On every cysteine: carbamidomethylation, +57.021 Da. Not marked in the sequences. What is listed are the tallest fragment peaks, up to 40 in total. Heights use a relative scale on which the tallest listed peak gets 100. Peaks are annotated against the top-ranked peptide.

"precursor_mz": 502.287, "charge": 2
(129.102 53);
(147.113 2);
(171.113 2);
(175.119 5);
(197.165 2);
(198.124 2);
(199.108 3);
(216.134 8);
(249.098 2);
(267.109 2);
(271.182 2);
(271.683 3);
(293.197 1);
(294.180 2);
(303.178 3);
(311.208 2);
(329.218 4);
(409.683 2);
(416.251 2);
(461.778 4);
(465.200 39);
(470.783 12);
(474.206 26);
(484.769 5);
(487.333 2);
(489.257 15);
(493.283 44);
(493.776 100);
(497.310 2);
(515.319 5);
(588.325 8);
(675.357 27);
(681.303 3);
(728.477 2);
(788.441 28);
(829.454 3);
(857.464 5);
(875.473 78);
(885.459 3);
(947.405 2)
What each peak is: 175.119 (y1), 303.178 (y2), 489.257 (y3), 588.325 (y4), 675.357 (y5), 788.441 (y6), 875.473 (y7), 216.134 (b2), 329.218 (b3), 416.251 (b4), 515.319 (b5), 829.454 (b7), 857.464 (y7-H2O), 198.124 (b2-H2O), 199.108 (b2-NH3), 311.208 (b3-H2O), 497.310 (b5-H2O), 493.283 (prec-H2O^2), 493.776 (prec-NH3^2)
Assignment: KSLSVWQR
Certainty: near certain, 99%
Modifications: none; Formula: C45H74N14O12; Theoretical neutral mass: 1002.5611 Da; Explained intensity: 67%; Cleavages seen: 7 of 7; Measured neutral mass: 1002.559 Da; Order not shown by the fragments: none

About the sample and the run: Sample details: run type: standard. Precursor fragmentation: HCD. The sample consists of synthetic peptides.